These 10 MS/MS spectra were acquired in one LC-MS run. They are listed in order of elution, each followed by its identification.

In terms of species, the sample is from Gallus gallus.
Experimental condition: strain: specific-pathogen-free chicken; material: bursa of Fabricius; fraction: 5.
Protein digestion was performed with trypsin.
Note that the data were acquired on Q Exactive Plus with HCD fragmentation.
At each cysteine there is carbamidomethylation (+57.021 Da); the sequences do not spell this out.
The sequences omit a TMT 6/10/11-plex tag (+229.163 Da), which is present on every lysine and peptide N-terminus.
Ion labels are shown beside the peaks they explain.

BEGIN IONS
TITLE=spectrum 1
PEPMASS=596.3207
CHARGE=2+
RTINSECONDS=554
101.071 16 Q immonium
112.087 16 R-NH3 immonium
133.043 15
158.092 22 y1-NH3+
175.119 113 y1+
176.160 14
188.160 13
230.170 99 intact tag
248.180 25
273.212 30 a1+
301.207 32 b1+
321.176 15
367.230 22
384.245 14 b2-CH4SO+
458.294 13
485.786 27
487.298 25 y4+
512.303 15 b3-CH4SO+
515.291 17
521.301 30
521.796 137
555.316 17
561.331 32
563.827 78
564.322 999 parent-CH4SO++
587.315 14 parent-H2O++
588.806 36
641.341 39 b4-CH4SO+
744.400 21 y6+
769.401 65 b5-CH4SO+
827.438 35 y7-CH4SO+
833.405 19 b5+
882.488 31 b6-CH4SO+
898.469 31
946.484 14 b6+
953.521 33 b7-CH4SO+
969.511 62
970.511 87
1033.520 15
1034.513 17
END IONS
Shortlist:
- AM(ox)QEQLAR	90%
Molecular formula: C46[13C]4H87N14[15N]O16S; Bond coverage: 6 of 7

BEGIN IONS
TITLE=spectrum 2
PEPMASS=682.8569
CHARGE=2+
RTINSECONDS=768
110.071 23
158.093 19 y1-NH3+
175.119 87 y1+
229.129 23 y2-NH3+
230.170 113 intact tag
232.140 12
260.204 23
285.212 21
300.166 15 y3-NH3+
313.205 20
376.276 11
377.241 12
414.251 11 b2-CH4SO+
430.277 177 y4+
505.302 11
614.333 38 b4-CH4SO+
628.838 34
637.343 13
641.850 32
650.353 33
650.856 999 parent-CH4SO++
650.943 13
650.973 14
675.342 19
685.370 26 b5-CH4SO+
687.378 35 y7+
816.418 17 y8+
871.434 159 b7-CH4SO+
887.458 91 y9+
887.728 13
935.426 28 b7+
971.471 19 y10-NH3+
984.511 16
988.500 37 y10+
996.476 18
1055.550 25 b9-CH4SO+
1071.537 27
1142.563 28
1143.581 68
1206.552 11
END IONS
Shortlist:
- M(ox)TAEAADIAAR	99%
Molecular formula: C53[13C]4H98N15[15N]O20S; Bond coverage: 6 of 10

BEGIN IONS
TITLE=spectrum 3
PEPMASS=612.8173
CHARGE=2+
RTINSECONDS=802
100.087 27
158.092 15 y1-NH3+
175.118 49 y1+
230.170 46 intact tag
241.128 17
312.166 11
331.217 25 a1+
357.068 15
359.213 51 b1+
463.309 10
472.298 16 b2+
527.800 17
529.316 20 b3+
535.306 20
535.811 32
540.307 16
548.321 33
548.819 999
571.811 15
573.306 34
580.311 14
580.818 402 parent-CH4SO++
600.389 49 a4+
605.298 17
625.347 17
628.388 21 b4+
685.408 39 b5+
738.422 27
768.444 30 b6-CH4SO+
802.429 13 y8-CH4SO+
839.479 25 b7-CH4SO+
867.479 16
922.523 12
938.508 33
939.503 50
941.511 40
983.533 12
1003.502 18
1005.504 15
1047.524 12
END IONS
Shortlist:
- ELGVGM(ox)AM(ox)R	90%
Molecular formula: C47[13C]4H90N13[15N]O16S2; Bond coverage: 6 of 8

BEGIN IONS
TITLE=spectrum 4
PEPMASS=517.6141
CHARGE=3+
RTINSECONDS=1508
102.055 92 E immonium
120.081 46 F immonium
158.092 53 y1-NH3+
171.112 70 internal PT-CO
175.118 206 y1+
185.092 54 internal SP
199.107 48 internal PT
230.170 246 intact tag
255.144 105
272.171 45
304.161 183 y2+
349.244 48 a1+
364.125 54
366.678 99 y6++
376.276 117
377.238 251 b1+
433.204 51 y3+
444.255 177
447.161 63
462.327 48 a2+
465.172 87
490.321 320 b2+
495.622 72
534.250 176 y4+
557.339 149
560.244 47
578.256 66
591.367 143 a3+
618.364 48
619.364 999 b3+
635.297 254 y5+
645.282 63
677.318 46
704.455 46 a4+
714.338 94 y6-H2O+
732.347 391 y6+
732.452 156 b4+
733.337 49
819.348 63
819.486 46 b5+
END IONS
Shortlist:
- FIEISPTTEER	99%
Molecular formula: C66[13C]4H112N15[15N]O23; Bond coverage: 10 of 10

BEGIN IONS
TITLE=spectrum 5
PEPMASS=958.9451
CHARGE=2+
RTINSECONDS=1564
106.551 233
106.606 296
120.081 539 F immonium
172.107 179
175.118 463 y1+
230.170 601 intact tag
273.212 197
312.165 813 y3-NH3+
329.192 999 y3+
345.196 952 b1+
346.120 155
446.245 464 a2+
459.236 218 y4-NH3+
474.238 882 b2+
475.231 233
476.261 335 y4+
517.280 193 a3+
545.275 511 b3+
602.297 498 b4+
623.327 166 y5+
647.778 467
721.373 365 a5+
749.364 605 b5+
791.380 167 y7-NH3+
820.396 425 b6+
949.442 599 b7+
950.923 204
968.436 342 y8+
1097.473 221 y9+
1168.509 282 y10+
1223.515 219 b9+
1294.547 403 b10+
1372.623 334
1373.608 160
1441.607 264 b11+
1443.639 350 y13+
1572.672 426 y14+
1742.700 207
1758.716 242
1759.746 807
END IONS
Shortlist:
- DEAGFAECNAFFPGR	99%
Molecular formula: C82[13C]4H122N21[15N]O26S; Bond coverage: 12 of 14

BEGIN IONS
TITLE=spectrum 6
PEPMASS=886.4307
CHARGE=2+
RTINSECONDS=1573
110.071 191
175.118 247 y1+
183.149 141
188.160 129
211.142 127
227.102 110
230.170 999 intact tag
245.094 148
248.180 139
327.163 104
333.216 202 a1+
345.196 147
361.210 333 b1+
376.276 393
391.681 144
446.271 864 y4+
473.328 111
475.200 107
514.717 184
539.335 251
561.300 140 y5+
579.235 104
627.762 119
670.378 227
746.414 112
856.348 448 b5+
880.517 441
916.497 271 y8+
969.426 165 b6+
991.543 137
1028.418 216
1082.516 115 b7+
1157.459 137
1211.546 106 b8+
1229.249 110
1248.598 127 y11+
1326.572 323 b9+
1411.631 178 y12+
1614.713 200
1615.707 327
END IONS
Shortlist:
- MYGCDILEDGTIR	99%
Molecular formula: C72[13C]4H123N18[15N]O25S2; Bond coverage: 8 of 12

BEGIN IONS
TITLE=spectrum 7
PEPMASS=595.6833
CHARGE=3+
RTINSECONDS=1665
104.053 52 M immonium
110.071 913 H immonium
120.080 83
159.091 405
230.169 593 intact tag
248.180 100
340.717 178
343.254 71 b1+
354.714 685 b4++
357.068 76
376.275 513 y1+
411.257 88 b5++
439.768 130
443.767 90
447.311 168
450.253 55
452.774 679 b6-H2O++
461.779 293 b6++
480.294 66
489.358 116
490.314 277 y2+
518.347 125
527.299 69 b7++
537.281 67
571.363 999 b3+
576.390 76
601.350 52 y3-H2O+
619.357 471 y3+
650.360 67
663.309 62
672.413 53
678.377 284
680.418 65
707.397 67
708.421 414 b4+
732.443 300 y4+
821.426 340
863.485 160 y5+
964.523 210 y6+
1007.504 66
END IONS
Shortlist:
- ILDHLTMIENK	99%
Molecular formula: C74[13C]8H139N17[15N]2O22S; Bond coverage: 9 of 10

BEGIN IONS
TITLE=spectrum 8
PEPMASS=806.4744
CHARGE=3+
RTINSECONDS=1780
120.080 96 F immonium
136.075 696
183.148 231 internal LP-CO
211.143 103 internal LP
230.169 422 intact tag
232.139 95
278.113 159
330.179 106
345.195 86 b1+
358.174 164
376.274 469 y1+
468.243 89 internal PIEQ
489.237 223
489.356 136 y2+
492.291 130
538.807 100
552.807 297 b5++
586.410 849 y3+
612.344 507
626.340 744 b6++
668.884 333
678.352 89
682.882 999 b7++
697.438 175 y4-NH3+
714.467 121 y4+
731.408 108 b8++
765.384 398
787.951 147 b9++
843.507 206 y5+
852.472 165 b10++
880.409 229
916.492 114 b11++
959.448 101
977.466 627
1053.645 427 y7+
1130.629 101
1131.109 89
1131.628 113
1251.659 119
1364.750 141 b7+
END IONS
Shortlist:
- DIKECFLPIEQPLK	99%
Molecular formula: C103[13C]12H188N21[15N]3O29S; Bond coverage: 10 of 13

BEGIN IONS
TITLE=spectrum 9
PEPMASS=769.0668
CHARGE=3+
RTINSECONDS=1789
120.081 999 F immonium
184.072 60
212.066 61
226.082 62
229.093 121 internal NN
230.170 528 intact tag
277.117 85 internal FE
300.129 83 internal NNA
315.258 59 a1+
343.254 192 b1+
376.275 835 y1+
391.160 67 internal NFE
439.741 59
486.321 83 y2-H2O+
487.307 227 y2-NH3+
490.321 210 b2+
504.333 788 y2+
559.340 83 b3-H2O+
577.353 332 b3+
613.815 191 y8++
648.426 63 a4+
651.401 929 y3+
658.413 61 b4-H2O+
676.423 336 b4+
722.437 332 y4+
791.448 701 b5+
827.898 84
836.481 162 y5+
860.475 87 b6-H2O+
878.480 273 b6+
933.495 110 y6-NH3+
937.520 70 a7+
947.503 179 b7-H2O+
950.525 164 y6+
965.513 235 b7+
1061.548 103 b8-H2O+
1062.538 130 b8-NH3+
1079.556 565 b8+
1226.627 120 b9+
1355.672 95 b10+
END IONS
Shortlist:
- LFSVDSSNFENNAFQK	99%
Molecular formula: C98[13C]8H159N23[15N]2O32; Bond coverage: 15 of 15

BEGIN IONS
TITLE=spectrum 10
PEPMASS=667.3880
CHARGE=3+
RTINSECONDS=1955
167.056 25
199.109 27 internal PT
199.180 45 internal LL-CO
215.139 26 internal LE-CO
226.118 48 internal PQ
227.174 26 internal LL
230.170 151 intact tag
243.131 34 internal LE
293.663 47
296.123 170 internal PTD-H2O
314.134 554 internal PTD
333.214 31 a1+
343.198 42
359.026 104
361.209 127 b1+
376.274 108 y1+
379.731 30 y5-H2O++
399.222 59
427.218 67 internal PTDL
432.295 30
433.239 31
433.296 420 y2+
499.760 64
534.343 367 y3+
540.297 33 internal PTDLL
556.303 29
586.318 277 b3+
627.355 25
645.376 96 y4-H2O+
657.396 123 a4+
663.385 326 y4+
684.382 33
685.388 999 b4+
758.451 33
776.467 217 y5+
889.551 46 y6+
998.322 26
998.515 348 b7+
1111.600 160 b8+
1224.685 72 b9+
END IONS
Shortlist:
- MPQVPTDLLLETGK	99%
Molecular formula: C84[13C]8H156N18[15N]2O26S; Bond coverage: 10 of 13